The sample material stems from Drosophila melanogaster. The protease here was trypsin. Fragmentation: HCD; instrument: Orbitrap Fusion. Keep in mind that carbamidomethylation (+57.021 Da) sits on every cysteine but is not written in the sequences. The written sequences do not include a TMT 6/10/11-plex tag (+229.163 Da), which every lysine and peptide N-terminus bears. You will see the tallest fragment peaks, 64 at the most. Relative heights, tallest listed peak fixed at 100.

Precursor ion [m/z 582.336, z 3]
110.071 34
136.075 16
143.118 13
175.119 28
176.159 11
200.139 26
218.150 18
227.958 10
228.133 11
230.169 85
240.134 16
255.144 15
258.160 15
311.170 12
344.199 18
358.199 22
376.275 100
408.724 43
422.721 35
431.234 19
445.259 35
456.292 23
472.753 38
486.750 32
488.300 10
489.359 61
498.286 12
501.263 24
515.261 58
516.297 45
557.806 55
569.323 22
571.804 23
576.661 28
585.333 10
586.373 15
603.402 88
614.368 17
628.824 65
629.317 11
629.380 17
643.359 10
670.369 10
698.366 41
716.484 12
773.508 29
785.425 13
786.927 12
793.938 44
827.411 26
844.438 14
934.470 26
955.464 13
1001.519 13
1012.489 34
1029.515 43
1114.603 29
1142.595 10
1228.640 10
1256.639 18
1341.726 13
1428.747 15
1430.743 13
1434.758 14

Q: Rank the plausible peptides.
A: ERAEEQGINLK
Probability correct: 0.98

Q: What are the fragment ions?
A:
y1 +K	376.28
y2 +L	489.36
y3 +N	603.40
y4 +I	716.48
y5 +G	773.51
b2++ +ER	258.16
b4++ +AE	358.20
b5 +E	844.44
b5++	422.72
b6++ +Q	486.75
b7 +G	1029.52
b7++	515.26
b8 +I	1142.60
b8++	571.80
b9 +N	1256.64
b9++	628.82
y3-NH3	586.37
b2-NH3	498.29
b3-NH3	569.32
b4-NH3	698.37
b5-NH3	827.41
b6-NH3	955.46
b7-NH3	1012.49
a7	1001.52
a8	1114.60
a9	1228.64
parent-NH3+++	576.66
int IN-CO	200.14
int IN	228.13
whole tag	230.17

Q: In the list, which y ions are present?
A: y1, y2, y3, y4 and y5.

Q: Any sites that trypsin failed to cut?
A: Count: 1. Location: after R2.